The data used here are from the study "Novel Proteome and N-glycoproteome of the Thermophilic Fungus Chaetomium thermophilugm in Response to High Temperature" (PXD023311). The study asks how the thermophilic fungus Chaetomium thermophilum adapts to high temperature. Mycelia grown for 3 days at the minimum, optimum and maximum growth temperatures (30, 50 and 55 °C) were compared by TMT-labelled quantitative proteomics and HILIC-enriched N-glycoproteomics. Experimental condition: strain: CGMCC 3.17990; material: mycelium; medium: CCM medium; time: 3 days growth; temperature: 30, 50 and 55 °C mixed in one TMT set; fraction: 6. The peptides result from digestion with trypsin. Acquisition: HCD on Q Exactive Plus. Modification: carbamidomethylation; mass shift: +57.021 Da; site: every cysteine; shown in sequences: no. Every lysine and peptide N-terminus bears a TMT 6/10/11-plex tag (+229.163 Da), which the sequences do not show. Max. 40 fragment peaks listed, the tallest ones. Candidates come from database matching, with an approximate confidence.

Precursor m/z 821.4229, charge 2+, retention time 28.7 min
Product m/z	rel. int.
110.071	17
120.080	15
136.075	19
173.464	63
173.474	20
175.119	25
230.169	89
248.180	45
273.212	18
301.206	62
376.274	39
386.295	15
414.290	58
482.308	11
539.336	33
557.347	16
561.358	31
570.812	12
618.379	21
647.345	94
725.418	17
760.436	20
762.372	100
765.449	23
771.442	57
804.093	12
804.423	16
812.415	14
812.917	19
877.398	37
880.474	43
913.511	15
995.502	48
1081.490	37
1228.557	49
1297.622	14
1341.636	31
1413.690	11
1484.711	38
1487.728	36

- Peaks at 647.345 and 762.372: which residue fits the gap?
  The spacing of 115.027 matches aspartate (D), whose residue mass is 115.027.

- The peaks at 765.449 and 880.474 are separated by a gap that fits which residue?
  The gap amounts to 115.025; the matching residue is asparagine (N) with deamidation at residue mass 115.027.

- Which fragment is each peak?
  y1 +R 175.119, y6 647.345, y7 +D 762.372, y8 +N[Deamidated] 877.398, y10 +GF 1081.490, y11 +F 1228.557, y12 +I 1341.636, b1 +A 301.206, b2 +I 414.290, b3 +F 561.358, b4 +G 618.379, b5 +F 765.449, b6 +N[Deamidated] 880.474, b7 +D 995.502, b10 +STN 1297.622, a1 273.212, a2 386.295, precursor-H2O^2 812.415, precursor-NH3^2 812.917, F immonium 120.080, intact tag 230.169

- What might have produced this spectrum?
  AIFGFN[Deamidated]DSTNIGR (prob. 0.99)

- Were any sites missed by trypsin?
  Missed cleavages: none.